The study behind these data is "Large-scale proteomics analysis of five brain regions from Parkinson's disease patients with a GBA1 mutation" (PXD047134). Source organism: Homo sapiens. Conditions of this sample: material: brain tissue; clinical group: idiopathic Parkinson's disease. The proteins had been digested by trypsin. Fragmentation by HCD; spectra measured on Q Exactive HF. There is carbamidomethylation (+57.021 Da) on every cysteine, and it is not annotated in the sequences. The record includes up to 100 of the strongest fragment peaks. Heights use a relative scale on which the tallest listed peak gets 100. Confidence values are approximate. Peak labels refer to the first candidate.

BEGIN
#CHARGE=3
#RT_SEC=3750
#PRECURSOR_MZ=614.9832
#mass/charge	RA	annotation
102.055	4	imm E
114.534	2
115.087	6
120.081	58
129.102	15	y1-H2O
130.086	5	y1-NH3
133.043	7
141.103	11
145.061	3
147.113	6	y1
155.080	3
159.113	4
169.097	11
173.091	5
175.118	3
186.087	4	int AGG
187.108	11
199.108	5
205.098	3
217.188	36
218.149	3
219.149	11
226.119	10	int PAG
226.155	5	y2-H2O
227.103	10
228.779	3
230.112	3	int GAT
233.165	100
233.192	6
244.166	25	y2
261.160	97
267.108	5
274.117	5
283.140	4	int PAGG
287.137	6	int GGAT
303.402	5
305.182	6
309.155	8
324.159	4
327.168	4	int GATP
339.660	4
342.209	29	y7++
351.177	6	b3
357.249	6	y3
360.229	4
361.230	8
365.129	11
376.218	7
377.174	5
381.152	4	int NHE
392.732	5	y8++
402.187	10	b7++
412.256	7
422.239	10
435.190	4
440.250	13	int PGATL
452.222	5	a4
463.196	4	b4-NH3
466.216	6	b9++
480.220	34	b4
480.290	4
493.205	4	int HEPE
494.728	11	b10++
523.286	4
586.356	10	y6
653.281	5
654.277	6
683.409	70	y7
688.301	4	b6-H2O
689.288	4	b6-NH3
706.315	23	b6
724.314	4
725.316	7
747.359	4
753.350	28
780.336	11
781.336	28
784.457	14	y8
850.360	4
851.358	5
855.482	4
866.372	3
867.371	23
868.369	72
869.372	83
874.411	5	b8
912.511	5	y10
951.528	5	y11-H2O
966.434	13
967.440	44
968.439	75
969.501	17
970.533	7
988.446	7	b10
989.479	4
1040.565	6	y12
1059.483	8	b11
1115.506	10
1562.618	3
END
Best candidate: VNHEPEPAGGATPGATLPK
Match probability: 99%
Competing matches: n/a
Molecular formula: C80H127N23O27
Calculated mass: 1841.9272 Da
Source protein: Myc box-dependent-interacting protein 1 (BIN1, O00499)
Measured neutral mass: 1841.928 Da
Order not shown by the fragments: V1-H3, P5-E6, G14-T16